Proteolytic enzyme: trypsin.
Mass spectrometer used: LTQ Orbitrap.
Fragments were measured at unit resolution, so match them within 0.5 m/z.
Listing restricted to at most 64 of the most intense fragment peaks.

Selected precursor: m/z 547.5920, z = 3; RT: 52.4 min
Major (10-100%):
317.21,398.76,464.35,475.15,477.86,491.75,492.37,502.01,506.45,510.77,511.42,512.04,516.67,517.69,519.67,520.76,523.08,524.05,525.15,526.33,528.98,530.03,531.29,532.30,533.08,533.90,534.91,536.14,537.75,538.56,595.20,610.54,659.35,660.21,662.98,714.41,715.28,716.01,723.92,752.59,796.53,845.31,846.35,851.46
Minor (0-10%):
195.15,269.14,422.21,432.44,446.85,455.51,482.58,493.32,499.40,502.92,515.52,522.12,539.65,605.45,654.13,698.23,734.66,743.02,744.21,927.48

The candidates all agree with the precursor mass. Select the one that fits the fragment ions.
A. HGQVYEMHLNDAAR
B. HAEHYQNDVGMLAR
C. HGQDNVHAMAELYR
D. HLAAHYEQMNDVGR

A (HGQVYEMHLNDAAR).

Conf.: 0.99
Explained peaks:
195.15,b2
317.21,y3
398.76,y7^2
422.21,b4
432.44,y4
464.35,y8^2
491.75,b8^2
528.98,y9^2
605.45,b10^2
610.54,y10^2
659.35,y6
660.21,y6 13C
662.98,b11^2
698.23,b12^2
714.41,b6
715.28,b6 13C
723.92,y12^2
752.59,y13^2
796.53,y7
845.31,b7
846.35,b7 13C
927.48,y8